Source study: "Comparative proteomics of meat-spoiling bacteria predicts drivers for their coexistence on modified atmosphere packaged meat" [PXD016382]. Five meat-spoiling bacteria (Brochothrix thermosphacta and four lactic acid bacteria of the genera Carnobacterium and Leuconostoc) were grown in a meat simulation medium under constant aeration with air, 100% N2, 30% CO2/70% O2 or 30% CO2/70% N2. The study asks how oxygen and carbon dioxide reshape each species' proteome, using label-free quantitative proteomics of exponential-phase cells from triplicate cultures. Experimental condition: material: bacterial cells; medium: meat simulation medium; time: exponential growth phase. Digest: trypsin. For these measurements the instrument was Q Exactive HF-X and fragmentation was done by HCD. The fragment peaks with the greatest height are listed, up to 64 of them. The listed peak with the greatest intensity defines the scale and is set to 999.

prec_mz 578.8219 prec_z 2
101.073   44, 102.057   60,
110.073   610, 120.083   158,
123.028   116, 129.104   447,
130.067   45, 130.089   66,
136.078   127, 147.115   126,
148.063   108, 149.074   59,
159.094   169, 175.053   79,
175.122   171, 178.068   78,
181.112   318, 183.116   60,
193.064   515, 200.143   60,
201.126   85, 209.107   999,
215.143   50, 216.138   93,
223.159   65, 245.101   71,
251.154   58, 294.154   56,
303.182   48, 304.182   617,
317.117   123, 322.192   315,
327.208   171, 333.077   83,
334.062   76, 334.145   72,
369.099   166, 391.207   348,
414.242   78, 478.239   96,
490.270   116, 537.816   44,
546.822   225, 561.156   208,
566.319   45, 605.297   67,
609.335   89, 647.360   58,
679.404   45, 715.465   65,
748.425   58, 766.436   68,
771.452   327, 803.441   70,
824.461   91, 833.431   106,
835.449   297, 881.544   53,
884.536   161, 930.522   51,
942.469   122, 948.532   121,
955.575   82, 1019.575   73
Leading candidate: HALPFLSPM(ox)K
ID confidence: confident
Theoretical neutral mass: 1155.6111 Da
Share of listed intensity explained: 63%
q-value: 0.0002
Precursor neutral mass: 1155.629 Da
Fragment annotation:
101.073   44 = unassigned, 102.057   60 = unassigned,
110.073   610 = imm(H), 120.083   158 = imm(F),
123.028   116 = unassigned, 129.104   447 = y(1)-H2O,
130.067   45 = unassigned, 130.089   66 = y(1)-NH3,
136.078   127 = unassigned, 147.115   126 = y(1),
148.063   108 = unassigned, 149.074   59 = unassigned,
159.094   169 = unassigned, 175.053   79 = unassigned,
175.122   171 = unassigned, 178.068   78 = unassigned,
181.112   318 = a(2), 183.116   60 = internal LS-H2O,
193.064   515 = unassigned, 200.143   60 = unassigned,
201.126   85 = internal LS, 209.107   999 = b(2),
215.143   50 = unassigned, 216.138   93 = unassigned,
223.159   65 = unassigned, 245.101   71 = internal PM(ox),
251.154   58 = unassigned, 294.154   56 = y(2),
303.182   48 = unassigned, 304.182   617 = b(3)-H2O,
317.117   123 = unassigned, 322.192   315 = b(3),
327.208   171 = y(3)-CH4SO, 333.077   83 = unassigned,
334.062   76 = unassigned, 334.145   72 = unassigned,
369.099   166 = unassigned, 391.207   348 = y(3),
414.242   78 = y(4)-CH4SO, 478.239   96 = y(4),
490.270   116 = unassigned, 537.816   44 = unassigned,
546.822   225 = p-CH4SO++, 561.156   208 = unassigned,
566.319   45 = b(5), 605.297   67 = unassigned,
609.335   89 = unassigned, 647.360   58 = unassigned,
679.404   45 = b(6), 715.465   65 = unassigned,
748.425   58 = b(7)-H2O, 766.436   68 = b(7),
771.452   327 = y(7)-CH4SO, 803.441   70 = unassigned,
824.461   91 = unassigned, 833.431   106 = unassigned,
835.449   297 = y(7), 881.544   53 = unassigned,
884.536   161 = y(8)-CH4SO, 930.522   51 = y(8)-H2O,
942.469   122 = unassigned, 948.532   121 = y(8),
955.575   82 = y(9)-CH4SO, 1019.575   73 = y(9)